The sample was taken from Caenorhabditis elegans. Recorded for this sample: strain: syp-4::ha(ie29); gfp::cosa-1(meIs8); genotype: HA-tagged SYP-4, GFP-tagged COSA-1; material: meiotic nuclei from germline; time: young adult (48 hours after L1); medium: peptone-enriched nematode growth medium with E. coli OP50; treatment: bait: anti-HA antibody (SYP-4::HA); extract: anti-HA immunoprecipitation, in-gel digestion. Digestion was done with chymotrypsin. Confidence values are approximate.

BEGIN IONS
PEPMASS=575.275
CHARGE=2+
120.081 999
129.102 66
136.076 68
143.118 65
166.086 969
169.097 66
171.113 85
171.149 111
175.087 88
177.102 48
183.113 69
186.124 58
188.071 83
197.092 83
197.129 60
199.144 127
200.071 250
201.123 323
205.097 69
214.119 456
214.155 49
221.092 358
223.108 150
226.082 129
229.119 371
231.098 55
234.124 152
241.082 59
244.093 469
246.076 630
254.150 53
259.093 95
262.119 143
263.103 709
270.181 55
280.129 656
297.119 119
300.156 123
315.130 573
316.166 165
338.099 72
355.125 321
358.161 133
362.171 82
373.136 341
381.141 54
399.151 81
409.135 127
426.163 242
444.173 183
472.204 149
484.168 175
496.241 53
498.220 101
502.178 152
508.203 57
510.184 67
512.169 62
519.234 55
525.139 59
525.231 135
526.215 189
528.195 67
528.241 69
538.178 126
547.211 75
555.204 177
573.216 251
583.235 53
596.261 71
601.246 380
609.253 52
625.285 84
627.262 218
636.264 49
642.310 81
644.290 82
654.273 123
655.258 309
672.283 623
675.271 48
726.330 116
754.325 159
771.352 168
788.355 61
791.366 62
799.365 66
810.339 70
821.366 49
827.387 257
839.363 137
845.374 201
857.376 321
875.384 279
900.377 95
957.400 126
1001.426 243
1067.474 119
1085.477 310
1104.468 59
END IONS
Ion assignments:
y1: 166.086
y2: 280.129
b2: 229.119
b3: 358.161
b4: 472.204
b5: 601.246
b6: 672.283
b7: 771.352
y2-H2O: 262.119
y2-NH3: 263.103
y3-NH3: 362.171
b5-H2O: 583.235
b6-H2O: 654.273
b6-NH3: 655.258
b7-NH3: 754.325
a2: 201.123
a6: 644.290
AVV internal: 270.181
NEA-H2O internal: 297.119
EAV internal: 300.156
NEA internal: 315.130
EEN-H2O internal: 355.125
EEN internal: 373.136
ENEA internal: 444.173
EENE internal: 502.178
imm F: 120.081
Suggested sequence: VEENEAVVNF
Confidence: 99%
Chemical formula: C50H76N12O19
Explained intensity: 46%
Source protein: 26S rRNA (cytosine-C(5))-methyltransferase nsun-1 (nsun-1, Q9TYV5)
Position in protein: 443-452
Protein's organism: Caenorhabditis elegans
Observed mass: 1148.535 Da
Order not fixed by the main ion series: V1-E2